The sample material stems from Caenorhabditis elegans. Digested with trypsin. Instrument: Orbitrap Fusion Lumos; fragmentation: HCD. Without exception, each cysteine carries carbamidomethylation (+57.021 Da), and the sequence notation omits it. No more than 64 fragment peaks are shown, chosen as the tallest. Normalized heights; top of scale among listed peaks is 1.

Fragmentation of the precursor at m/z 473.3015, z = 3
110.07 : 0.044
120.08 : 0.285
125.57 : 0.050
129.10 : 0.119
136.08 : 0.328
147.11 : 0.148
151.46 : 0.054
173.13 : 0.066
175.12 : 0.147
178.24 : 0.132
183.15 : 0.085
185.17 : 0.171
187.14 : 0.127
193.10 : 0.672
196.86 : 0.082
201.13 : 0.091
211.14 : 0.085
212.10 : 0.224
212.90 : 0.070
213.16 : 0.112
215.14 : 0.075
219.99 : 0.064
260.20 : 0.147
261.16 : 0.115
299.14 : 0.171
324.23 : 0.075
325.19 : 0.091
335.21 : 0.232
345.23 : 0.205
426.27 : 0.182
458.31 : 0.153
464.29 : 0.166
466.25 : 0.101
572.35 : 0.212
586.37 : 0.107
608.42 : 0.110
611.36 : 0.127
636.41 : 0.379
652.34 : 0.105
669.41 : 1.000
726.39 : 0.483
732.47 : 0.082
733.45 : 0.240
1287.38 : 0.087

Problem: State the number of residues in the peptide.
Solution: Peptide length = 13 residues.

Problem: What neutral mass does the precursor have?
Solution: 1416.883 Da, which is the difference m/z − 1.00728 multiplied by 3.

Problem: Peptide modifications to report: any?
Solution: The answer is no.

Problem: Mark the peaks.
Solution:
y1 +R 175.12
y3 +IG 345.23
y4 +I 458.31
y5 +N 572.35
y6 +P 669.41
y6^2 335.21
b4 426.27
b6 +PL 636.41
b7-NH3 732.47
a6 608.42
internal-IPL 324.23
internal-IPN 325.19

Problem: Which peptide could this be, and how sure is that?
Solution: KSPIPLIPNIIGR (very high)

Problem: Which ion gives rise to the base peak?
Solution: m/z 669.41, ion y6, the last 6 residues (PNIIGR), charge 1+.